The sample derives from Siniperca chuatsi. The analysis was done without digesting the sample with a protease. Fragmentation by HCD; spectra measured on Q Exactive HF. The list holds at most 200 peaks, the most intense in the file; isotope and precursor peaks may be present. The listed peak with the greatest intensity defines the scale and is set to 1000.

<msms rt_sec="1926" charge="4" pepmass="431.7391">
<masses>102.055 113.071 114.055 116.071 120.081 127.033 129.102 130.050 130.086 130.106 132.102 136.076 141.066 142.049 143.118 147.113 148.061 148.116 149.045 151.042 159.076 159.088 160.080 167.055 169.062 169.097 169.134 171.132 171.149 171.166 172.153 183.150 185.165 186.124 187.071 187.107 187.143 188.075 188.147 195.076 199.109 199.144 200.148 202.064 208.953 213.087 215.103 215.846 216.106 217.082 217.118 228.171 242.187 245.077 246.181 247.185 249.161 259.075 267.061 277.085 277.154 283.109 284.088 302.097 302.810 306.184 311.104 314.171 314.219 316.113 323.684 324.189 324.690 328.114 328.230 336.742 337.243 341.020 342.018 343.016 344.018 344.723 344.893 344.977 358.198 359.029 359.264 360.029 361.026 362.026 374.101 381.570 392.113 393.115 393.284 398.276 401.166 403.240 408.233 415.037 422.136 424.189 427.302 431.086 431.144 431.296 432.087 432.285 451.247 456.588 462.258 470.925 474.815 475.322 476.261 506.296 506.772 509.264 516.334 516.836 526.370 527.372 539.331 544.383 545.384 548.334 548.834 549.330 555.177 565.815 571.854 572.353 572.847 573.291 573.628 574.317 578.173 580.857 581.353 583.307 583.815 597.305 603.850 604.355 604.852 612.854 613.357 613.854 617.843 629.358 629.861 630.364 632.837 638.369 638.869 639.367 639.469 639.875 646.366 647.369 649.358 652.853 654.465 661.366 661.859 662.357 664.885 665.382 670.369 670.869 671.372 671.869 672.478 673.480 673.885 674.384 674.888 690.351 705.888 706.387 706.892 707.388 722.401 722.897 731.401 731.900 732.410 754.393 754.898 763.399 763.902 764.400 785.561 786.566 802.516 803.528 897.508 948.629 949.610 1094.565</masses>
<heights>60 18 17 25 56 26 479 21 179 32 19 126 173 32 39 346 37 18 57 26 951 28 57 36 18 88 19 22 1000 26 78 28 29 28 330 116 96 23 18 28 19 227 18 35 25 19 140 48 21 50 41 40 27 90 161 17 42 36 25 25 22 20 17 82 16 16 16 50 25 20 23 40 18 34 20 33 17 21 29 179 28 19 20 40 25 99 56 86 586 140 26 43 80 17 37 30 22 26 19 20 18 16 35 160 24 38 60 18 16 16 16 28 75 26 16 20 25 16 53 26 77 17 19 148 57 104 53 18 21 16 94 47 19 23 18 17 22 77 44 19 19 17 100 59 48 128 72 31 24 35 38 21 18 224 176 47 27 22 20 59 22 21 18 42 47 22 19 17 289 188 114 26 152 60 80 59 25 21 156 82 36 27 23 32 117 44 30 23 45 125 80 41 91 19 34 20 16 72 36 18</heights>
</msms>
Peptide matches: {"VVDADEM(ox)YLKGKLVK": 0.99}
Modifications: oxidation on M7; Molecular formula: C77H130N18O24S; Theoretical neutral mass: 1722.9226 Da; Error: +2.7 ppm; Matched intensity: 52%; Cleavages seen: 12 of 14; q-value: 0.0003; Neutral mass: 1722.927 Da
Matched peaks: 102.055 is E immonium, 129.102 is y1-H2O, 130.086 is y1-NH3, 130.106 is y1-H2O isotope, 136.076 is Y immonium, 147.113 is y1, 148.116 is y1 isotope, 171.149 is a2, 172.153 is a2 isotope, 199.144 is b2, 200.148 is b2 isotope, 228.171 is y2-H2O, 246.181 is y2, 247.185 is y2 isotope, 302.097 is int DAD, 314.171 is b3, 314.219 is int KGK, 316.113 is int ADE, 328.230 is y6-NH3++, 336.742 is y6++, 337.243 is y6++ isotope, 359.264 is y3, 374.101 is int DEM(ox)-H2O, 392.113 is int DEM(ox), 393.115 is int DEM(ox) isotope, 393.284 is y7++, 398.276 is int GKLV, 401.166 is int VDAD, 424.189 is int M(ox)YL, 427.302 is int LKGK, 431.144 is int DADE, 470.925 is y12+++, 474.815 is y8++, 509.264 is y13+++, 516.334 is y9-CH4SO++, 516.836 is y9-CH4SO++ isotope, 544.383 is y5, 545.384 is y5 isotope, 548.334 is y9++, 548.834 is y9++ isotope, 555.177 is int DEM(ox)Y, 580.857 is y10-CH4SO++, 603.850 is y10-H2O++, 604.355 is y10-H2O++ isotope, 604.852 is y10-H2O++ 2nd isotope, 612.854 is y10++, 613.357 is y10++ isotope, 613.854 is y10++ 2nd isotope, 638.369 is y11-CH4SO++, 638.869 is y11-CH4SO++ isotope, 639.367 is y11-CH4SO++ 2nd isotope, 661.366 is y11-H2O++, 661.859 is y11-NH3++, 662.357 is y11-NH3++ isotope, 670.369 is y11++, 670.869 is y11++ isotope, 671.372 is y11++ 2nd isotope, 671.869 is y11++ 3rd isotope, 672.478 is y6, 673.480 is y6 isotope, 673.885 is y12-CH4SO++, 674.384 is y12-CH4SO++ isotope, 674.888 is y12-CH4SO++ 2nd isotope, 705.888 is y12++, 706.387 is y12++ isotope, 706.892 is y12++ 2nd isotope, 707.388 is y12++ 3rd isotope, 731.401 is y13-CH4SO++, 731.900 is y13-CH4SO++ isotope, 754.393 is y13-H2O++, 763.399 is y13++, 763.902 is y13++ isotope, 764.400 is y13++ 2nd isotope, 785.561 is y7, 786.566 is y7 isotope, 948.629 is y8